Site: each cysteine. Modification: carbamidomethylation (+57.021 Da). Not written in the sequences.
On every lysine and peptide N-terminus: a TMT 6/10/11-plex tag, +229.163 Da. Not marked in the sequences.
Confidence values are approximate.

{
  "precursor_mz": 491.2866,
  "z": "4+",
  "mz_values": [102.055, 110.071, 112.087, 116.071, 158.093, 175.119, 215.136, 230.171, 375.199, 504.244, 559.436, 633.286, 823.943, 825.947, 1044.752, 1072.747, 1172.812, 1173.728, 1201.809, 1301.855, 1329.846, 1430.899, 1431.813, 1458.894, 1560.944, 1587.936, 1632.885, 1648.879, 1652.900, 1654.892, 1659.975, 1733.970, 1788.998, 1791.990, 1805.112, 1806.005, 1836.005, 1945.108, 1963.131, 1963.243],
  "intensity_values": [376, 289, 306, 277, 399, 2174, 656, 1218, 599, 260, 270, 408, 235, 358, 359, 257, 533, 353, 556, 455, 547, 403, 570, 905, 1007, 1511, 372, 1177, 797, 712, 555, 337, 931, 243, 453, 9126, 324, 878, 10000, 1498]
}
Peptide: KKQQEEEAER [99%]
Modified residues: only the fixed ones; Elemental formula: C75[13C]12H147N20[15N]3O27; Matched intensity: 24%; Bond coverage: 5 of 9; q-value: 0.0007; From protein: Unconventional myosin-VI (MYO6, Q9UM54); Protein positions: 916-925; Species: Homo sapiens; Observed mass: 1961.117 Da
Matched peaks:
102.06 imm. E
112.09 imm. R-NH3
158.09 y1-NH3
175.12 y1
230.17 intact tag
375.20 y3
504.24 y4
559.44 a1
633.29 y5
1044.75 a3
1072.75 b3
1301.86 a5
1329.85 b5
1430.90 a6
1458.89 b6
1587.94 b7

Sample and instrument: Organism(s): Homo sapiens. Recorded for this sample: strain: iPSC line with NKX2-1 GFP and SFTPC tdTomato reporters; material: iPSC-derived alveolar epithelial type 2 cells; genotype: doxycycline-inducible KRAS G12D in AAVS1; extract: whole proteome; tmt mix: doxycycline vs vehicle. The digesting enzyme was trypsin. The data come from Q Exactive HF-X. The software merged each recognised isotope cluster into one peak at charge 1.